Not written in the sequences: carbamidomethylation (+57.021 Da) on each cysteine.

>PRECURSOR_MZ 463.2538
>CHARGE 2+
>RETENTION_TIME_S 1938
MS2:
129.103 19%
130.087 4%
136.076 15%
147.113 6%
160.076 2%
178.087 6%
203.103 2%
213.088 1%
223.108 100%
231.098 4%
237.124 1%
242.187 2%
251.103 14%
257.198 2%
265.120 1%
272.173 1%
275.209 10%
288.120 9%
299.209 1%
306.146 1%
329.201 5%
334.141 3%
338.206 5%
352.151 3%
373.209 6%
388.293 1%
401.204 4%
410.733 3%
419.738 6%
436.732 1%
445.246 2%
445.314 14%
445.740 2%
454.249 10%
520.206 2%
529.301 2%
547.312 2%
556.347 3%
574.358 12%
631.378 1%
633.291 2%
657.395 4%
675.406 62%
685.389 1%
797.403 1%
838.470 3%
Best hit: SYTEGLKK, 0.99
Modified residues: none | Chemical formula: C41H68N10O14 | Error: +1.5 ppm | Share of listed intensity explained: 92% | Protein match: Tetratricopeptide repeat protein 4 (TTC4, O95801) | Organism: Homo sapiens | Precursor neutral mass: 924.493 Da
Identified fragments:
147.113: y1
275.209: y2
388.293: y3
445.314: y4
574.358: y5
675.406: y6
338.206: y6++
838.470: y7
419.738: y7++
251.103: b2
352.151: b3
129.103: y1-H2O
130.087: y1-NH3
257.198: y2-H2O
556.347: y5-H2O
657.395: y6-H2O
329.201: y6-H2O++
410.733: y7-H2O++
334.141: b3-H2O
520.206: b5-H2O
633.291: b6-H2O
223.108: a2
454.249: parent-H2O++
203.103: internal TE-CO
213.088: internal TE-H2O
231.098: internal TE
237.124: internal YT-CO
242.187: internal LK
265.120: internal YT
288.120: internal TEG
299.209: internal GLK
401.204: internal TEGL
136.076: immonium Y

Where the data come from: The sample was obtained from Homo sapiens. These are HCD spectra.